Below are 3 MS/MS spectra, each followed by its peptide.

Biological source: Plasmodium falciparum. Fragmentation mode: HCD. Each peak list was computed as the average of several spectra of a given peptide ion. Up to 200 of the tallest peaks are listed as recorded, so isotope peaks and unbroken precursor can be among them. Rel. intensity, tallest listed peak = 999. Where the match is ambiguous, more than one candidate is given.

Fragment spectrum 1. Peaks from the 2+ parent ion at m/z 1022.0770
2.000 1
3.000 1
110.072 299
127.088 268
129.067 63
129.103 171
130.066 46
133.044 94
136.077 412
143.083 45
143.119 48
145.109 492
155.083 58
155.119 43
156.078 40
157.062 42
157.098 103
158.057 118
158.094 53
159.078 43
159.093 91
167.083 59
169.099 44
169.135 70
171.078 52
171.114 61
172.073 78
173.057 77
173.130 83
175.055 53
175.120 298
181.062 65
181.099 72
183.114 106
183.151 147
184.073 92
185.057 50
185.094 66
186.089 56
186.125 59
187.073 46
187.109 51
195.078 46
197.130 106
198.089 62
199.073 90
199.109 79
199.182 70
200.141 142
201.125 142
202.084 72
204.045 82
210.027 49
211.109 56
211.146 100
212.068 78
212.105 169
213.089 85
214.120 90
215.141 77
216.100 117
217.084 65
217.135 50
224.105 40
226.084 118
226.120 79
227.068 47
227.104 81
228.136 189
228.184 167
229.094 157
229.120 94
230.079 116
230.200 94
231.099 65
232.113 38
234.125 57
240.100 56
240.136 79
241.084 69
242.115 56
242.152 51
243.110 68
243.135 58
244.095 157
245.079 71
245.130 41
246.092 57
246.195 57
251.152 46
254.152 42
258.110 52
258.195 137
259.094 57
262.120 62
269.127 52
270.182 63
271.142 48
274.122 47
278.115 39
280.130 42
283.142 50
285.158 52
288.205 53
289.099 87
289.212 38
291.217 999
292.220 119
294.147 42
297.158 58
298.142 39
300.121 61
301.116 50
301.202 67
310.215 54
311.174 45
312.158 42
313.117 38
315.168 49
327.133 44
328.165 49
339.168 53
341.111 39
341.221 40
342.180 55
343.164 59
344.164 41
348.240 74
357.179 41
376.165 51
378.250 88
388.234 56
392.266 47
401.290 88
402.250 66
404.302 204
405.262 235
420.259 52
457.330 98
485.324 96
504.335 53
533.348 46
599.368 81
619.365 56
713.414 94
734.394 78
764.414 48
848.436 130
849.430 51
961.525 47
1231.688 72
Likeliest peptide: (+144.10)-INLNNVNVNNFIELIR, probability 90%
Interpreted peaks: y1 = 175.120; y2 = 288.205; y3 = 401.290; y10 = 1231.688; b1 = 258.195; b3 = 485.324; b4 = 599.368; b5 = 713.414; y1-NH3 = 158.094; a1 = 230.200; a3 = 457.330; cleaved tag = 145.109

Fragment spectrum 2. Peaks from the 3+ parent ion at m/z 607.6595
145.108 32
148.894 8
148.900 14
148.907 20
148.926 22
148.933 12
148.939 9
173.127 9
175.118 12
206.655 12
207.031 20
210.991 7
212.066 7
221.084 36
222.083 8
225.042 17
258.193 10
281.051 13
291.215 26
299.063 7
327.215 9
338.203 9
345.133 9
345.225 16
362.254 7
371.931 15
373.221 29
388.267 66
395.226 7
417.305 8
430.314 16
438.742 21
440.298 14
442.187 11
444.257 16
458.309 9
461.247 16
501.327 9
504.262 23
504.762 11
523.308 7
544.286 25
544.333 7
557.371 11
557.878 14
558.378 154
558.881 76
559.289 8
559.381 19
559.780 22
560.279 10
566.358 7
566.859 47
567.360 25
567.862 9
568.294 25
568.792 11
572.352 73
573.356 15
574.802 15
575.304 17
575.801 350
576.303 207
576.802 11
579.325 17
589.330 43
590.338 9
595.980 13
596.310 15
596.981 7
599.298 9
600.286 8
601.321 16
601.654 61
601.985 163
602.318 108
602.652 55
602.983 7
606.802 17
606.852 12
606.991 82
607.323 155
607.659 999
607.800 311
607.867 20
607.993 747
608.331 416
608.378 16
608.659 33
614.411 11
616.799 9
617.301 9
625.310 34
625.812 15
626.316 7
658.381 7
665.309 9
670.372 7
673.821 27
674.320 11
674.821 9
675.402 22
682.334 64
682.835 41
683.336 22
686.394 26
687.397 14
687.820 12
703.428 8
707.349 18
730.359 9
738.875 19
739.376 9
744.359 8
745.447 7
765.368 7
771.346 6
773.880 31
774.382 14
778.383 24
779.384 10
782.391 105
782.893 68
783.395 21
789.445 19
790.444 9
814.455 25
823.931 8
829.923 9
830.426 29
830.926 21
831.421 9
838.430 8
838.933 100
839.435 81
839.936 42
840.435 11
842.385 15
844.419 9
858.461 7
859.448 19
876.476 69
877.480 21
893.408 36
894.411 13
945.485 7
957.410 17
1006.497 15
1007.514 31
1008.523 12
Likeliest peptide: (+144.10)-ISINNQMSNNNK(+144.10)R, probability 99%
Interpreted peaks: y1 = 175.118; y4 = 675.402; y4 2+ = 338.203; y5 = 789.445; y5 2+ = 395.226; y6 = 876.476; y6 2+ = 438.742; y7 = 1007.514; y7 2+ = 504.262; y8 2+ = 568.294; y9 2+ = 625.310; y10 2+ = 682.334; y11 2+ = 738.875; y12 2+ = 782.391; b1 = 258.193; b2 = 345.225; b3 = 458.309; b4 = 572.352; b5 = 686.394; b6 = 814.455; b7 = 945.485; b12 2+ = 823.931; y3-NH3 = 544.333; y4-NH3 = 658.381; y6-H2O = 858.461; y6-NH3 = 859.448; y8-H2O 2+ = 559.289; y8-NH3 2+ = 559.780; y9-NH3 2+ = 616.799; y10-NH3 2+ = 673.821; y11-NH3 2+ = 730.359; y12-NH3 2+ = 773.880; b2-H2O = 327.215; b3-H2O = 440.298; a3 = 430.314; precursor-H2O 3+ = 601.654; precursor-NH3 3+ = 601.985; precursor 3+ = 607.659; cleaved tag = 145.108; y7 2+ iso1 = 504.762; y8-NH3 2+ iso1 = 560.279; y8 2+ iso1 = 568.792; b4 iso1 = 573.356; precursor-NH3 3+ iso1 = 602.318; precursor-NH3 3+ iso2 = 602.652; precursor-NH3 3+ iso3 = 602.983; precursor 3+ iso1 = 607.993; precursor 3+ iso2 = 608.331; precursor 3+ iso3 = 608.659; y9-NH3 2+ iso1 = 617.301; y9 2+ iso1 = 625.812; y9 2+ iso2 = 626.316; y10-NH3 2+ iso1 = 674.320; y10-NH3 2+ iso2 = 674.821; y10 2+ iso1 = 682.835; y10 2+ iso2 = 683.336; b5 iso1 = 687.397; y11 2+ iso1 = 739.376; y12-NH3 2+ iso1 = 774.382; y12 2+ iso1 = 782.893; y12 2+ iso2 = 783.395; y5 iso1 = 790.444; y6 iso1 = 877.480; y7 iso1 = 1008.523

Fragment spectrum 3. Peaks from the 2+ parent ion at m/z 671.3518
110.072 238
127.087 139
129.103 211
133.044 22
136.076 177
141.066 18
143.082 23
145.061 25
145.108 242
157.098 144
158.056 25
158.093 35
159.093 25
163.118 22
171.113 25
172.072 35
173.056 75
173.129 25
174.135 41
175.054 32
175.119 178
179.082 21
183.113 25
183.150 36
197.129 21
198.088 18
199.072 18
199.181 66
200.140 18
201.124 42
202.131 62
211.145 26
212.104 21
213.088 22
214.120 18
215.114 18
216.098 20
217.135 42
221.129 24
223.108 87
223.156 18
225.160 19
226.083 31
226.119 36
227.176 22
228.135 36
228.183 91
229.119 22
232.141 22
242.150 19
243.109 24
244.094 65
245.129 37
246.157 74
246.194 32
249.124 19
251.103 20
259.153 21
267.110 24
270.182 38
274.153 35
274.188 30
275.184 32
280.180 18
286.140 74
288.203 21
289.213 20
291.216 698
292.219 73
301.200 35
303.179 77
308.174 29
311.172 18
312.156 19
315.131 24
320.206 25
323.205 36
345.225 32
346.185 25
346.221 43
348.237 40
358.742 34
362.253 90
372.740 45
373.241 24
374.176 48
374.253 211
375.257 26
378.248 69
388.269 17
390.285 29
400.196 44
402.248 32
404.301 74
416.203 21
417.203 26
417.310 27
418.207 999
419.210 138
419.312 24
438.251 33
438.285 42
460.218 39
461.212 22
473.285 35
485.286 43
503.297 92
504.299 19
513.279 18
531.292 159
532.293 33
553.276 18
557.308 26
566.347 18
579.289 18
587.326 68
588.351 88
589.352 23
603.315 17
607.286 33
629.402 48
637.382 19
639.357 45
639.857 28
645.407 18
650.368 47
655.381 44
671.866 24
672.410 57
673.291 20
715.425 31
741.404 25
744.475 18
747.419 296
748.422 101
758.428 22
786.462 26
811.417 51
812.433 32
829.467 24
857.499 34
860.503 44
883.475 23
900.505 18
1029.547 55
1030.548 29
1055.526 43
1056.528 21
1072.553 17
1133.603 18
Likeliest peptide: (+144.10)-GTDIPFEM(+15.99)K(+144.10), probability 99%
Interpreted peaks: y1 = 291.216; y2 = 438.251; y5 = 811.417; b1 = 202.131; b2 = 303.179; b3 = 418.207; b4 = 531.292; y1-NH3 = 274.188; y2-CH4SO = 374.253; y4-CH4SO = 650.368; y5-CH4SO = 747.419; y6-CH4SO = 860.503; b3-H2O = 400.196; b4-H2O = 513.279; a1 = 174.135; a2 = 275.184; a4 = 503.297; precursor-CH4SO 2+ = 639.357; PFE internal = 374.176; cleaved tag = 145.108; y1 iso1 = 292.219; y2-CH4SO iso1 = 375.257; b3 iso1 = 419.210; a4 iso1 = 504.299; b4 iso1 = 532.293; precursor-CH4SO 2+ iso1 = 639.857; y5-CH4SO iso1 = 748.422; y5 iso1 = 812.433